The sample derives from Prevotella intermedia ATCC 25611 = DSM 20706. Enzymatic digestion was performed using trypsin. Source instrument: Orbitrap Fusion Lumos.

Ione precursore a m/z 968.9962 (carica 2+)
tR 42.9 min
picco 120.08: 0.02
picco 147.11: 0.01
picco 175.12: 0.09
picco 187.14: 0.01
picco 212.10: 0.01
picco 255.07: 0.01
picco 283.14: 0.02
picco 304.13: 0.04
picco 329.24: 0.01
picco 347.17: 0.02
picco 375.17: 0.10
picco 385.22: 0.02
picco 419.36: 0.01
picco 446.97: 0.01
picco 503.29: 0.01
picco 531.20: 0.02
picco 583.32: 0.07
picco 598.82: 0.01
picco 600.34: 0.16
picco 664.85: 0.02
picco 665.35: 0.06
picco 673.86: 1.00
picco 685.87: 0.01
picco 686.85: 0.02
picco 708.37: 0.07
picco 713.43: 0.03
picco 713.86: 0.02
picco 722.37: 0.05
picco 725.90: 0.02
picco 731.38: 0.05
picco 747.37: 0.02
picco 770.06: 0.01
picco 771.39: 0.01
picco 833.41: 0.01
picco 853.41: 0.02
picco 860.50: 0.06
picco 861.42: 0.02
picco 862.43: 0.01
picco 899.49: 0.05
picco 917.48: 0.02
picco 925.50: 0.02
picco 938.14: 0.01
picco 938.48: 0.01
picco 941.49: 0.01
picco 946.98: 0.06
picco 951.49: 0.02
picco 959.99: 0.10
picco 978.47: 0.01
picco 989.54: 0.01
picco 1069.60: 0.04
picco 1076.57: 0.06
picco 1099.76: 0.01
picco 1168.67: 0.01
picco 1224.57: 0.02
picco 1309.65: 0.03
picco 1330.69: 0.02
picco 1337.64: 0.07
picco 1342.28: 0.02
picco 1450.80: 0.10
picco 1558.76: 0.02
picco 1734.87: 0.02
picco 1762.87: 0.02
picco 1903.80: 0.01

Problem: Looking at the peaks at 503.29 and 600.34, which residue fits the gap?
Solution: The spacing of 97.05 matches proline (P), whose residue mass is 97.05.

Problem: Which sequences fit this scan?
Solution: ITFGGDNRSEFIPTNLR
How sure: 0.99

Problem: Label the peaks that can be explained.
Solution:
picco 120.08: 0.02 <F immonium>
picco 147.11: 0.01 <?>
picco 175.12: 0.09 <y1>
picco 187.14: 0.01 <a2>
picco 212.10: 0.01 <?>
picco 255.07: 0.01 <?>
picco 283.14: 0.02 <?>
picco 304.13: 0.04 <?>
picco 329.24: 0.01 <?>
picco 347.17: 0.02 <?>
picco 375.17: 0.10 <?>
picco 385.22: 0.02 <y3-NH3>
picco 419.36: 0.01 <?>
picco 446.97: 0.01 <?>
picco 503.29: 0.01 <y4>
picco 531.20: 0.02 <?>
picco 583.32: 0.07 <y5-NH3>
picco 598.82: 0.01 <?>
picco 600.34: 0.16 <y5>
picco 664.85: 0.02 <y11-H2O(2+)>
picco 665.35: 0.06 <y11-NH3(2+)>
picco 673.86: 1.00 <y11(2+)>
picco 685.87: 0.01 <?>
picco 686.85: 0.02 <?>
picco 708.37: 0.07 <?>
picco 713.43: 0.03 <y6>
picco 713.86: 0.02 <?>
picco 722.37: 0.05 <y12-H2O(2+)>
picco 725.90: 0.02 <?>
picco 731.38: 0.05 <y12(2+)>
picco 747.37: 0.02 <?>
picco 770.06: 0.01 <?>
picco 771.39: 0.01 <?>
picco 833.41: 0.01 <?>
picco 853.41: 0.02 <y15-NH3(2+)>
picco 860.50: 0.06 <y7>
picco 861.42: 0.02 <b8>
picco 862.43: 0.01 <?>
picco 899.49: 0.05 <?>
picco 917.48: 0.02 <?>
picco 925.50: 0.02 <?>
picco 938.14: 0.01 <?>
picco 938.48: 0.01 <?>
picco 941.49: 0.01 <?>
picco 946.98: 0.06 <?>
picco 951.49: 0.02 <?>
picco 959.99: 0.10 <precursor-H2O(2+)>
picco 978.47: 0.01 <?>
picco 989.54: 0.01 <y8>
picco 1069.60: 0.04 <?>
picco 1076.57: 0.06 <y9>
picco 1099.76: 0.01 <?>
picco 1168.67: 0.01 <?>
picco 1224.57: 0.02 <b11>
picco 1309.65: 0.03 <a12>
picco 1330.69: 0.02 <?>
picco 1337.64: 0.07 <b12>
picco 1342.28: 0.02 <?>
picco 1450.80: 0.10 <?>
picco 1558.76: 0.02 <y14-NH3>
picco 1734.87: 0.02 <a16>
picco 1762.87: 0.02 <b16>
picco 1903.80: 0.01 <?>